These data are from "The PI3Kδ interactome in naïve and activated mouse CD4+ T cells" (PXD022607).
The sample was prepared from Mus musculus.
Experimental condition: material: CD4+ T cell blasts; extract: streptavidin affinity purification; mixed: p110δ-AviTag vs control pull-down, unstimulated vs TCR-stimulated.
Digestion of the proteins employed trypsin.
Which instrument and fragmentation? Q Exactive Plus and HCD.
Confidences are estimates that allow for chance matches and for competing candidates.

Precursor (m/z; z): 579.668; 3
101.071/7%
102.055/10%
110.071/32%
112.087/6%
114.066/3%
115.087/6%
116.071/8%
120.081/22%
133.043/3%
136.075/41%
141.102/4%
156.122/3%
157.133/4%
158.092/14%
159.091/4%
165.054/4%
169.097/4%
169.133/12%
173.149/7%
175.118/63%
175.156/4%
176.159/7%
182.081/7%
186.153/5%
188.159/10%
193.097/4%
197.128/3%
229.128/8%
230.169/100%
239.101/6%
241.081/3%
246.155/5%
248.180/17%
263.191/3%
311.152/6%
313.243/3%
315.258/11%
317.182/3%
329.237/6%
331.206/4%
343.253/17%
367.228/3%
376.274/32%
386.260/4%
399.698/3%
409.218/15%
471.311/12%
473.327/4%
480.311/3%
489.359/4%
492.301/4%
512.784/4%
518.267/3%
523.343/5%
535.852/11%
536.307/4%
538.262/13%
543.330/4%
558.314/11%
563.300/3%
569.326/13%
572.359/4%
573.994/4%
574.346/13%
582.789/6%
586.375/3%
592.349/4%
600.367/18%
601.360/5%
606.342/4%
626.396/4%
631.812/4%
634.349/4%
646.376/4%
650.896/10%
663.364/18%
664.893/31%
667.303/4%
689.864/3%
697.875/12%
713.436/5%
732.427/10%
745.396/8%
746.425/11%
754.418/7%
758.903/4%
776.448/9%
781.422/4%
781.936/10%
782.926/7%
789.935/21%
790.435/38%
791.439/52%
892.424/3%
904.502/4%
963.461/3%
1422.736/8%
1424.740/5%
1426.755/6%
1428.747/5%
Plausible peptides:
1. (tmt)-IQELK(tmt)EEYAR (prob. 99%)
Formula: C72[13C]8H131N17[15N]2O23
Calculated mass: 1735.9874 Da
Explained intensity: 42%
Precursor neutral mass: 1735.982 Da
Fragment ions:
101.071: Q immonium
102.055: E immonium
112.087: R-NH3 immonium
136.075: Y immonium
158.092: y1-NH3
175.118: y1
229.128: y2-NH3
230.169: intact tag
246.155: y2
315.258: a1
343.253: b1
409.218: y3
471.311: b2
512.784: y6++
535.852: b5++
538.262: y4
569.326: y7++
572.359: a3
573.994: prec-NH3+++
664.893: b7++
667.303: y5
697.875: y9++
713.436: b4
746.425: b8++
781.936: b9++